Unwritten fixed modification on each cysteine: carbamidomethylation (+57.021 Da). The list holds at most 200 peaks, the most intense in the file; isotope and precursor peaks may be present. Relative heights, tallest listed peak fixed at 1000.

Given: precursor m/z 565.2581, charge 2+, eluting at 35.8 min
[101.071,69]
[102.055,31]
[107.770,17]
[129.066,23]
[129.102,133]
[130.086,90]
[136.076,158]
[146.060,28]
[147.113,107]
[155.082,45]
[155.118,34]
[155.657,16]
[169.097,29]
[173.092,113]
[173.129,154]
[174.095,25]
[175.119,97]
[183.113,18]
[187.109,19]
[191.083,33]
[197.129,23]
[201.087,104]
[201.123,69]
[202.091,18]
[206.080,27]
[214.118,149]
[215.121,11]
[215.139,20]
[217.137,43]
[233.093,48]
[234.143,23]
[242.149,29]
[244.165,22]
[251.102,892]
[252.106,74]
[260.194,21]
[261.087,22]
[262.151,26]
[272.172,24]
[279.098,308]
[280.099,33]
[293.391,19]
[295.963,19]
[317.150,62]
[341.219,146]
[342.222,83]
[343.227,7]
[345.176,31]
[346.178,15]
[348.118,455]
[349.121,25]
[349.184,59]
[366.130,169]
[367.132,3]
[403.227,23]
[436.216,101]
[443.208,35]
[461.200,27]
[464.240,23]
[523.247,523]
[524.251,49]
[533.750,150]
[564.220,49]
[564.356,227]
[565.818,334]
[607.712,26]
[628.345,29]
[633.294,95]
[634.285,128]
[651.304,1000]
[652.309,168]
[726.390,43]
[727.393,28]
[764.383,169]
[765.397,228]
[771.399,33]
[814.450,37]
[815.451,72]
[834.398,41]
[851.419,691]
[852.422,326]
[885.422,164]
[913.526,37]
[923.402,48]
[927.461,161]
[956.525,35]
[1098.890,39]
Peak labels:
| m/z | ion |
|---|---|
| 175.12 | y1+ |
| 262.15 | y2+ |
| 349.18 | y3+ |
| 436.22 | y4+ |
| 523.25 | y5+ |
| 651.30 | y6+ |
| 764.38 | y7+ |
| 851.42 | y8+ |
| 279.10 | b2+ |
| 366.13 | b3+ |
| 633.29 | y6-H2O+ |
| 634.29 | y6-NH3+ |
| 317.15 | y6-H2O++ |
| 834.40 | y8-NH3+ |
| 261.09 | b2-H2O+ |
| 348.12 | b3-H2O+ |
| 461.20 | b4-H2O+ |
| 251.10 | a2+ |
| 173.13 | int(SI-CO) |
| 183.11 | int(SI-H2O) |
| 201.12 | int(SI) |
| 242.15 | int(IQ) |
| 101.07 | Q immonium |
| 136.08 | Y immonium |
| 252.11 | a2+ iso1 |
| 280.10 | b2+ iso1 |
| 349.12 | b3-H2O+ iso1 |
| 367.13 | b3+ iso1 |
| 524.25 | y5+ iso1 |
| 652.31 | y6+ iso1 |
| 852.42 | y8+ iso1 |
Shortlist:
1. DYSIQSSSSR (prob. 99%)
Mods: none; Elemental formula: C45H72N14O20; Precursor mass error: -2.7 ppm; Cleavages seen: 8 of 9; Precursor neutral mass: 1128.502 Da

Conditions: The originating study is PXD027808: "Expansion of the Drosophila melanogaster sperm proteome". The sample was obtained from Drosophila melanogaster. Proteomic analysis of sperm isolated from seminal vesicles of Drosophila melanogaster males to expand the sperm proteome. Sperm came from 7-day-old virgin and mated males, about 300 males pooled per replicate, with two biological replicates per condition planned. Conditions of this sample: strain: w1118; material: sperm from seminal vesicles; time: 7 days old; medium: cornmeal medium. Digest: trypsin. The experiment used Q Exactive as its mass spectrometer.